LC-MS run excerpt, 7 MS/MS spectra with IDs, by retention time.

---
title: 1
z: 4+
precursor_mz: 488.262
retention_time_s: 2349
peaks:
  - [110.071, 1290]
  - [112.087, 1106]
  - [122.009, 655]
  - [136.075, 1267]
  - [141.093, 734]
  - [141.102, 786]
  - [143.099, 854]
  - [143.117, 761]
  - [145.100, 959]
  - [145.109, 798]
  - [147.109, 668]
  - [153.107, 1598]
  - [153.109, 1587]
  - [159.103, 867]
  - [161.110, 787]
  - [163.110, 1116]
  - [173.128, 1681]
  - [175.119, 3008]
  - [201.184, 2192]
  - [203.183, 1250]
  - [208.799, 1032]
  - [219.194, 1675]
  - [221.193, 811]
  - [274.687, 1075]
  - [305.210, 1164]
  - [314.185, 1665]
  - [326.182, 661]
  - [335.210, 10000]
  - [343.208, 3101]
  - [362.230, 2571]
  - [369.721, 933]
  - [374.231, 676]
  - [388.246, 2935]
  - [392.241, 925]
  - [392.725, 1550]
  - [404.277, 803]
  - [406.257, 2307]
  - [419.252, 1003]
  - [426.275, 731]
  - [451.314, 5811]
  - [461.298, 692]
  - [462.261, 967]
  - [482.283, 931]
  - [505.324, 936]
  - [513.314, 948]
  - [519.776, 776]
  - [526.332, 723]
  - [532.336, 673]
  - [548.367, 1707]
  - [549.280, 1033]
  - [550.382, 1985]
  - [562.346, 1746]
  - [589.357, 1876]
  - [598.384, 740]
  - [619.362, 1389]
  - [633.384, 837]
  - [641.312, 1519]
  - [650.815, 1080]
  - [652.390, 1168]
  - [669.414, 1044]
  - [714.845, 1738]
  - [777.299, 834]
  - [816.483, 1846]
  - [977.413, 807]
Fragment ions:
- 175.119: y1
- 343.208: y3
- 669.414: y6
- 335.210: y6 2+
- 392.725: y7 2+
- 314.185: y8 3+
- 406.257: b1
- 505.324: b2
- 562.346: b3
- 633.384: b4
- 641.312: b9 2+
- 326.182: y3-NH3
- 482.283: y4-NH3
- 652.390: y6-NH3
- 462.261: y8-NH3 2+
- 519.776: y9-NH3 2+
- 650.815: y11-NH3 2+
- 714.845: y13-NH3 2+
- 112.087: immonium R-NH3
- 305.210: cleaved tag
First choice: [iTRAQ8plex]-TVGAC[Methylthio]LDRN[Deamidated]GLRPAR (high, 99%)
Intensity explained: 40%

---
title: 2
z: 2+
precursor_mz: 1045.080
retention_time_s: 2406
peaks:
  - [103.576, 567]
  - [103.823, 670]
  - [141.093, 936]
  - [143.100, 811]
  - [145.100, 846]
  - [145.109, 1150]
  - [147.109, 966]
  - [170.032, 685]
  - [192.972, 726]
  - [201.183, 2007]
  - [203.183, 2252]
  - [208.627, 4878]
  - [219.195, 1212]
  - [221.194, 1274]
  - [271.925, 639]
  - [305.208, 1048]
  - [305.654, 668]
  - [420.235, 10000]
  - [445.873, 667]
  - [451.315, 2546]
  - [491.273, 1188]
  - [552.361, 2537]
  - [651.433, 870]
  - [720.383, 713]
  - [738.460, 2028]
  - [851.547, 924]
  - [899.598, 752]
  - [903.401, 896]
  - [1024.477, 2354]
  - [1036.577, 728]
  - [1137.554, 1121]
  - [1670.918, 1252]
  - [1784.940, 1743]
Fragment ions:
- 451.315: y1
- 552.361: y2
- 651.433: y3
- 738.460: y4
- 851.547: y5
- 420.235: b1
- 491.273: b2
- 1024.477: b8
- 1137.554: b9
- 305.208: cleaved tag
First choice: [iTRAQ8plex]-N[Deamidated]ASSSTGNITLSVTK[iTRAQ8plex] (high, 99%)
Intensity explained: 48%

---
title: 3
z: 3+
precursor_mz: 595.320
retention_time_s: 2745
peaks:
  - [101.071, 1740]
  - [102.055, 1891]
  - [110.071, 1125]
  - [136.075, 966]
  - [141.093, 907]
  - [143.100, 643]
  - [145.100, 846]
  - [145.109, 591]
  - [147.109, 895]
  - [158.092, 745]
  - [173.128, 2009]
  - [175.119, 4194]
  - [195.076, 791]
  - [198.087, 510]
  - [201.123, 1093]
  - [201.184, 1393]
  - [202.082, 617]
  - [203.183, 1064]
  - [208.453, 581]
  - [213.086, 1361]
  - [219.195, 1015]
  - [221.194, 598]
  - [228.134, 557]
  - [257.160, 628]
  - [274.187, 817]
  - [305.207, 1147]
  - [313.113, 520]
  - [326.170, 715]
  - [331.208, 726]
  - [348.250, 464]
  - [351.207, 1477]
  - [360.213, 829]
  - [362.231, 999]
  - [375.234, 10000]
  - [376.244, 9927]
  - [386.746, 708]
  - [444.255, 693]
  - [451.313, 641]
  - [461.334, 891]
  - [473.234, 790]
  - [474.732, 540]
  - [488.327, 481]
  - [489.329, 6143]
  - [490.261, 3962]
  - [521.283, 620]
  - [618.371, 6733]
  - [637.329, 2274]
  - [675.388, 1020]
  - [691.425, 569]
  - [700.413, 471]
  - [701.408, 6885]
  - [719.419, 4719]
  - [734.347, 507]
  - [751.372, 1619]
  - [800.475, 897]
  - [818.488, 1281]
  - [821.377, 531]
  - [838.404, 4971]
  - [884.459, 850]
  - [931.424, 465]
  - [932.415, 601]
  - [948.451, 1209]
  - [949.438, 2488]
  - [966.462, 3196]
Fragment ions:
- 175.119: y1
- 274.187: y2
- 375.234: y3
- 490.261: y4
- 637.329: y5
- 751.372: y6
- 838.404: y7
- 966.462: y8
- 489.329: b2
- 618.371: b3
- 719.419: b4
- 818.488: b5
- 158.092: y1-NH3
- 257.160: y2-NH3
- 473.234: y4-NH3
- 734.347: y6-NH3
- 821.377: y7-NH3
- 948.451: y8-H2O
- 949.438: y8-NH3
- 474.732: y8-H2O 2+
- 701.408: b4-H2O
- 800.475: b5-H2O
- 348.250: a1
- 461.334: a2
- 691.425: a4
- 173.128: int(TV-CO)
- 201.123: int(TV)
- 202.082: int(SN)
- 228.134: int(VQ)
- 101.071: immonium Q
- 102.055: immonium E
First choice: [iTRAQ8plex]-AIETVQSNFN[Deamidated]TVR (high, 99%)
Intensity explained: 67%

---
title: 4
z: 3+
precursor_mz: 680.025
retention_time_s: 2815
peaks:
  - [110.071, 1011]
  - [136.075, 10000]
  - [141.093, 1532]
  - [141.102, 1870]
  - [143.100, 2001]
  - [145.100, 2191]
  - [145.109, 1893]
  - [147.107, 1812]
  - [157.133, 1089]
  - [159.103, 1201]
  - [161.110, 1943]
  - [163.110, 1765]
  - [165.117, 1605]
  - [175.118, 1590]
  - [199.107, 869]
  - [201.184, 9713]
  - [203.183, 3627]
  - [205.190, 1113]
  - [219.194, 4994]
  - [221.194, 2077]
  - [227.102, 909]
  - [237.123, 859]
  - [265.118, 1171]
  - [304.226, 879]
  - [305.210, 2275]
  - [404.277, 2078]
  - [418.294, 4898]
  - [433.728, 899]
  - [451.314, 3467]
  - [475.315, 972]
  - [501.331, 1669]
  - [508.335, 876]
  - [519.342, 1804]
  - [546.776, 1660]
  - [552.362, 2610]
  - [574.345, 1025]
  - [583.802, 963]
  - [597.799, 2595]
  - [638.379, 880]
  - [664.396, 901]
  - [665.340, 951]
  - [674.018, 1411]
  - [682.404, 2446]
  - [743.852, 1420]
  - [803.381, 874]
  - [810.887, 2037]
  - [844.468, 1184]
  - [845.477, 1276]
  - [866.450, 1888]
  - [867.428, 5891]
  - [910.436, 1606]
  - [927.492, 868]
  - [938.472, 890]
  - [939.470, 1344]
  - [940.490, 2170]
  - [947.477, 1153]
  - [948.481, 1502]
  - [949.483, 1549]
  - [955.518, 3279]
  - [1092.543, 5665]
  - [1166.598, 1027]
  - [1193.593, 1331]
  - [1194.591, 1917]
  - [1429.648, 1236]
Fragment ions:
- 451.314: y1
- 552.362: y2
- 844.468: y4
- 1092.543: y6
- 546.776: y6 2+
- 1193.593: y7
- 810.887: y10 2+
- 418.294: b1
- 519.342: b2
- 682.404: b3
- 845.477: b4
- 1194.591: b7
- 501.331: b2-H2O
- 664.396: b3-H2O
- 1166.598: a7
- 674.018: precursor-H2O 3+
- 136.075: immonium Y
- 305.210: cleaved tag
First choice: [iTRAQ8plex]-LTYYTPEYETK[iTRAQ8plex] with a sodium ion in place of a proton (+21.982 Da); the site is not settled (fairly high, 90%)

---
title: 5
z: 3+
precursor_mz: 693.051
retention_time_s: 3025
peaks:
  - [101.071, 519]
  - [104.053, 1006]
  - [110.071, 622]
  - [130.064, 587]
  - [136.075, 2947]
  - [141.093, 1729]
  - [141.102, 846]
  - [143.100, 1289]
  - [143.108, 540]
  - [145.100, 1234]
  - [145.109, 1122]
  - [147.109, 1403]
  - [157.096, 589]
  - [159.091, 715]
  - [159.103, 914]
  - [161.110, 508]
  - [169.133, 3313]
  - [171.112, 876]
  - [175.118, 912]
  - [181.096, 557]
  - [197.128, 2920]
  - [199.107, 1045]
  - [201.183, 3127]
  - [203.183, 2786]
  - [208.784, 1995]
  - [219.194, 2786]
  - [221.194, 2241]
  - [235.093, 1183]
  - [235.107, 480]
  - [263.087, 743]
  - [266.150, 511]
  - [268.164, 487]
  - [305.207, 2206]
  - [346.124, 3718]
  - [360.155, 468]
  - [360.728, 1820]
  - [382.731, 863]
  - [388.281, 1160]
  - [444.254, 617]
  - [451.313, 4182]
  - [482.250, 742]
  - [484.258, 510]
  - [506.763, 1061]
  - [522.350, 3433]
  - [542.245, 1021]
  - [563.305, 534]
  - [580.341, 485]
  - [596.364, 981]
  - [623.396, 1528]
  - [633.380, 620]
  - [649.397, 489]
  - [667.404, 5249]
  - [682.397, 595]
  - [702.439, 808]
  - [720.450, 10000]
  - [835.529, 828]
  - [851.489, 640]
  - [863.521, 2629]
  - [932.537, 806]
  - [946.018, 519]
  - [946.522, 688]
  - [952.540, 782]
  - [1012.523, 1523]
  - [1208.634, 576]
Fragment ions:
- 451.313: y1
- 522.350: y2
- 623.396: y3
- 720.450: y4
- 360.728: y4 2+
- 851.489: y5
- 952.540: y6
- 596.364: b2
- 667.404: b3
- 382.731: b4 2+
- 863.521: b5
- 1012.523: b6
- 506.763: b6 2+
- 563.305: b7 2+
- 702.439: y4-H2O
- 649.397: b3-H2O
- 1208.634: b8-H2O
- 835.529: a5
- 169.133: int(PV-CO)
- 171.112: int(PT-CO)
- 181.096: int(PT-H2O)
- 197.128: int(PV)
- 199.107: int(PT)
- 235.093: int(C[Methylthio]I-CO)
- 235.107: int(YA)
- 263.087: int(C[Methylthio]I)
- 268.164: int(APV)
- 346.124: int(PVC[Methylthio])
- 104.053: immonium M
- 136.075: immonium Y
First choice: K[iTRAQ8plex]YAPVC[Methylthio]ITMPTAK[iTRAQ8plex] (fairly high, 95%)
Intensity explained: 60%

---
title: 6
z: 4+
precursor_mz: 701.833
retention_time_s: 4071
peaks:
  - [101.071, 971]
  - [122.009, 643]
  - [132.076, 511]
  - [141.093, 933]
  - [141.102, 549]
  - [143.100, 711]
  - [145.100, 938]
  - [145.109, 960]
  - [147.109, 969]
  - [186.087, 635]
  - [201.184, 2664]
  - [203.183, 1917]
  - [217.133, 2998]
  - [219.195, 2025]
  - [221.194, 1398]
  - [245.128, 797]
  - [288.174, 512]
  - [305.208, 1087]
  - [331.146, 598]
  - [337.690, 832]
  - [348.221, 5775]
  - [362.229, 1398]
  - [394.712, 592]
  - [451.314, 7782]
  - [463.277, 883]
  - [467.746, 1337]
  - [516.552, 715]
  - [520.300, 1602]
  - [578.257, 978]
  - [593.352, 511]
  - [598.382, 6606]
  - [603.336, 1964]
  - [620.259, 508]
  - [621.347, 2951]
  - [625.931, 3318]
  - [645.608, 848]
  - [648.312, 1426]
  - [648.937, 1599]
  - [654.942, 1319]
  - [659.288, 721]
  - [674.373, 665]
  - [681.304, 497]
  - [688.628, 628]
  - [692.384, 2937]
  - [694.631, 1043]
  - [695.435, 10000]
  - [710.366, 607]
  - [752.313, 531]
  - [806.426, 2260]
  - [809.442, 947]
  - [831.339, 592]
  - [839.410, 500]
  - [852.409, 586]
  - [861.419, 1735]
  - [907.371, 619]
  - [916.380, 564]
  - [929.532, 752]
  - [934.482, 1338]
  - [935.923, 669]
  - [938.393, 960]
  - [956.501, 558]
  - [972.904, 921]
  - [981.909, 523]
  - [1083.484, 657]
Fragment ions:
- 451.314: y1
- 598.382: y2
- 695.435: y3
- 348.221: y3 2+
- 929.532: y5
- 861.419: y13 2+
- 362.229: b1
- 463.277: b2
- 520.300: b3
- 621.347: b4
- 692.384: b5
- 806.426: b6
- 934.482: b7
- 1083.484: b8
- 852.409: y13-H2O 2+
- 603.336: b4-H2O
- 674.373: b5-H2O
- 593.352: a4
- 186.087: int(AN)
- 217.133: int(FP-CO)
- 245.128: int(FP)
- 101.071: immonium Q
- 305.208: cleaved tag
First choice: [iTRAQ8plex]-GTGTANQC[Methylthio]PTIDGGVDSFPFK[iTRAQ8plex] plus a calcium ion in place of two protons (+37.947 Da), site not determined (fairly high, 90%)

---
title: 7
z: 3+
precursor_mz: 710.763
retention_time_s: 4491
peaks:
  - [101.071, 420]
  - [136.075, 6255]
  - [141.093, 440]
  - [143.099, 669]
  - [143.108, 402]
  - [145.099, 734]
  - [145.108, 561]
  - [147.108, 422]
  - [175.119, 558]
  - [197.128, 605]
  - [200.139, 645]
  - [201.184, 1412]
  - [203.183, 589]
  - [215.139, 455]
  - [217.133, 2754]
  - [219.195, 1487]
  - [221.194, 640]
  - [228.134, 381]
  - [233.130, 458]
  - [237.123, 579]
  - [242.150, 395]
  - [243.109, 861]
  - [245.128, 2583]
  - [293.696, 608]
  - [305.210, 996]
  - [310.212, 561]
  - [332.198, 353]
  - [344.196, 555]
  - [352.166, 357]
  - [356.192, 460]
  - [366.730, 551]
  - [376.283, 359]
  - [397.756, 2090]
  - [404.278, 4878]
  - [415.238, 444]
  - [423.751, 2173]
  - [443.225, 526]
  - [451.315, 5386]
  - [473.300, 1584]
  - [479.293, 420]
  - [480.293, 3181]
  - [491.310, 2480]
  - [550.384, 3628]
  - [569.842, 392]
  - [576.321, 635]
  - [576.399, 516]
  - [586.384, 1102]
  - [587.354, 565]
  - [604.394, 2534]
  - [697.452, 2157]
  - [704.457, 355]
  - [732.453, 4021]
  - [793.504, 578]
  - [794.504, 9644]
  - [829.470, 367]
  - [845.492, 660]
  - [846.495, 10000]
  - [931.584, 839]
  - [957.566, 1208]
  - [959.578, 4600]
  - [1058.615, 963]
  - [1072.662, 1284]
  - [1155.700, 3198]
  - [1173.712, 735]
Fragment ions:
- 451.315: y1
- 550.384: y2
- 697.452: y3
- 794.504: y4
- 397.756: y4 2+
- 957.566: y5
- 1058.615: y6
- 404.278: b1
- 491.310: b2
- 604.394: b3
- 732.453: b4
- 846.495: b5
- 959.578: b6
- 1072.662: b7
- 1173.712: b8
- 473.300: b2-H2O
- 586.384: b3-H2O
- 829.470: b5-NH3
- 1155.700: b8-H2O
- 376.283: a1
- 576.399: a3
- 704.457: a4
- 931.584: a6
- 197.128: int(LT-H2O)
- 200.139: int(NL-CO)
- 215.139: int(LT)
- 217.133: int(PF-CO)
- 228.134: int(NL)
- 242.150: int(LQ)
- 243.109: int(QN)
- 245.128: int(PF)
- 344.196: int(PFV)
- 356.192: int(LQN)
- 443.225: int(SLQN)
- 101.071: immonium Q
- 136.075: immonium Y
- 305.210: cleaved tag
First choice: [iTRAQ8plex]-VSLQNLLTYPFVK[iTRAQ8plex] (high, 99%)
Intensity explained: 80%

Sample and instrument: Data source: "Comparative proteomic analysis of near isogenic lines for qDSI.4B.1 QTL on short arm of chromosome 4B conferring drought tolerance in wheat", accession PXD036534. The sample was taken from Triticum aestivum. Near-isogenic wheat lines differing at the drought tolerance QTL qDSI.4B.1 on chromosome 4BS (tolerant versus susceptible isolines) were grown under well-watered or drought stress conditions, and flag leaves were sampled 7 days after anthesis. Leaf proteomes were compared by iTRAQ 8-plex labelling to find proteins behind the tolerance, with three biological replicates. Flag leaf protein extracted in SDS buffer, chloroform/methanol precipitated, trypsin digested, reduced/alkylated (TCEP/MMTS), iTRAQ 8-plex labelled and pooled; high-pH C18 fractionation into 12 fractions; nanoLC C18 on Q Exactive HF, data-dependent MS/MS. Sample details: strain: near-isogenic line pair qDSI.4B.1-8; material: flag leaf; time: 7 days after anthesis; fraction: 8. Protease: trypsin. Data acquired on Q Exactive HF.